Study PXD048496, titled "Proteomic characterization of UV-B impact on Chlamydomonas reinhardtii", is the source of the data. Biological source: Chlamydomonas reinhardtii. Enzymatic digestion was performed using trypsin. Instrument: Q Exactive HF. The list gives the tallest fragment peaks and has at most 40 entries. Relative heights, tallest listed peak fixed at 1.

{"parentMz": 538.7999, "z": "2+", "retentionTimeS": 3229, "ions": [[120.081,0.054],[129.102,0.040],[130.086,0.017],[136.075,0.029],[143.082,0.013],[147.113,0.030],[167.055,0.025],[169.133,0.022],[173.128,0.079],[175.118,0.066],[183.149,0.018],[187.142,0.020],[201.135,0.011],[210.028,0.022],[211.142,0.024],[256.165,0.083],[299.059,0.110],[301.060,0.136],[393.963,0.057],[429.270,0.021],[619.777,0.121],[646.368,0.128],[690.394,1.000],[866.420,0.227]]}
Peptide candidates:
* AALMPGIFTR 90%
Modifications: none
Elemental formula: C49H81N13O12S
Calculated mass: 1075.5848 Da
Intensity explained: 52%
Cleavages seen: 4 of 9
Source protein: Uncharacterized protein (CHLRE_07g326250v5, A0A2K3DJI9)
Position in protein: 76-85
Taxon: Chlamydomonas reinhardtii
Observed mass: 1075.585 Da
Fragment ions:
120.081  Imm-F
143.082  b2
175.118  y1
256.165  b3
690.394  y6